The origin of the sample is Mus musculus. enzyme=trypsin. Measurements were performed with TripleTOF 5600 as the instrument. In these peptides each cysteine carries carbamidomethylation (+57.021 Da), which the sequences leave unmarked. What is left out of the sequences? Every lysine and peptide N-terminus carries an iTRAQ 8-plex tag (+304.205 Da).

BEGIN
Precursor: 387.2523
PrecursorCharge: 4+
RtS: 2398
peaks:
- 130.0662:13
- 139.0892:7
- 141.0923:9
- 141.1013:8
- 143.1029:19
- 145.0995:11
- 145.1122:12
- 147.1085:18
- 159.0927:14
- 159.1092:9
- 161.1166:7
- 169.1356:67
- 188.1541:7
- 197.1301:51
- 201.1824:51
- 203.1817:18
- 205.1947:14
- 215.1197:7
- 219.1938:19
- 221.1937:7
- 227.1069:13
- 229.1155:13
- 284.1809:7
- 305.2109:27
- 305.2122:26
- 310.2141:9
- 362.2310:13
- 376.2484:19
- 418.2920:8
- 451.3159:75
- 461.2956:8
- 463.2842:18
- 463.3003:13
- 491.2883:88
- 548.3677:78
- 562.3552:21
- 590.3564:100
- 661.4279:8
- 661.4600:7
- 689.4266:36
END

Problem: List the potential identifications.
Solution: WVVPVLPK (prob. 99%)

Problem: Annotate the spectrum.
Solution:
y1	451.3159
y2	548.3677
b1	491.2883
b2	590.3564
b3	689.4266
a1	463.3003
a3	661.4279
imm. W	159.0927
cleaved tag	305.2109

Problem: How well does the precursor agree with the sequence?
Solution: Theoretical m/z 387.2549; mass error -6.6 ppm.

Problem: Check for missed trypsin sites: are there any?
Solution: Count: 0.

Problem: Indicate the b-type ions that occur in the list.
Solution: b1, b2 and b3.

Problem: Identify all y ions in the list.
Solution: y1 and y2.